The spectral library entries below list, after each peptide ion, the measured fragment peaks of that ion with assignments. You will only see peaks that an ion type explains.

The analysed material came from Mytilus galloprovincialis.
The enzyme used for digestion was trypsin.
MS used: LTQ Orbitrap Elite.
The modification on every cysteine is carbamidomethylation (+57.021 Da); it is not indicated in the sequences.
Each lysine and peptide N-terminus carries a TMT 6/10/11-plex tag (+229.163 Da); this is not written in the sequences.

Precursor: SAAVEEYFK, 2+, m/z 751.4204
[1501.824, 10] = precursor
[1043.559, 3] = y6
[944.496, 10] = y5
[816.431, 29] = b6
[815.443, 6] = y4
[788.435, 7] = a6
[687.385, 28] = b5
[686.408, 11] = y3
[659.390, 6] = a5
[558.345, 21] = b4
[530.350, 8] = a4
[523.344, 19] = y2
[459.276, 48] = b3
[431.281, 13] = a3
[388.239, 25] = b2
[376.276, 31] = y1
[360.244, 16] = a2
[317.202, 21] = b1
[289.207, 11] = a1
[230.170, 100] = tag ion
[136.076, 12] = immonium Y
[120.081, 5] = immonium F
Posterior probability: 99%

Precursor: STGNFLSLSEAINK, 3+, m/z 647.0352
[936.491, 14] = b7
[918.486, 34] = b7-18
[849.463, 14] = b6
[803.484, 7] = y5
[736.383, 92] = b5
[708.388, 26] = a5
[674.436, 21] = y4
[603.402, 25] = y3
[589.314, 100] = b4
[561.319, 9] = a4
[490.318, 52] = y2
[475.270, 9] = b3
[473.291, 8] = y2-17
[376.275, 31] = y1
[317.203, 6] = b1
[230.170, 72] = tag ion
[120.081, 47] = immonium F
Posterior probability: 99%